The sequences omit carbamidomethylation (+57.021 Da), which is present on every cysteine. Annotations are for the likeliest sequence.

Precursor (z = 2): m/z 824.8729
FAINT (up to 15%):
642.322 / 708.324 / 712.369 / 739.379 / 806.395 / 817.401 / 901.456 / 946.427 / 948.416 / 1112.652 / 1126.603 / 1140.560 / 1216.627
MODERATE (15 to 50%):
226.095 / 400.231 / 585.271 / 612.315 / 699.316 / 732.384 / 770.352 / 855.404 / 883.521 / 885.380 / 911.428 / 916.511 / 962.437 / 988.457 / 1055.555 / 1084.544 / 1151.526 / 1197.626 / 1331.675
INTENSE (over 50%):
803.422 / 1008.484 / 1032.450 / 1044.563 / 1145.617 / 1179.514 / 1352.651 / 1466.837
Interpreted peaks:
y5+	585.271
y6+	699.316
y7+	770.352
y8+	885.380
y9+	1032.450
y10+	1179.514
Candidates, best first:
1) NGANLFFDANGSYMK | highly likely
Modifications: none; Theoretical neutral mass: 1647.7351 Da; Precursor error: -2.4 ppm; Matched intensity: 23%; Cleavages seen: 6 of 14; Order not fixed by the main ion series: N1-L5, G11-K15
Another precursor seems to contribute: SVMDATQIAGLNCLR, 2+, precursor 824.91. Ions: y6+ 732.384, y7+ 803.422, y8+ 916.511, y9+ 1044.563, y10+ 1145.617, y12+ 1331.675

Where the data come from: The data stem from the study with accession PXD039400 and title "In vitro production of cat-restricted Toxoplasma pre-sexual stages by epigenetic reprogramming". Species in the dataset: Homo sapiens and Toxoplasma gondii RH. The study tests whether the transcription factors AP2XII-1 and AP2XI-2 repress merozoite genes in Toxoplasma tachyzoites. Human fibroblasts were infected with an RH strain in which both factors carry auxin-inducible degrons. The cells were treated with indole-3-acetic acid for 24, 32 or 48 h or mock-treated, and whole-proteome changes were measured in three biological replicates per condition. Recorded for this sample: strain: RH AP2XII-1 mAID / AP2XI-2 mAID; material: infected human foreskin fibroblast cells; genotype: AP2XII-1 and AP2XI-2 conditional double knockdown (auxin-inducible degron); treatment: indole-3-acetic acid (AP2 depletion); time: 48 h; medium: DMEM with 10% fetal bovine serum. Proteolysis: trypsin. The measurements were made on Q Exactive HF.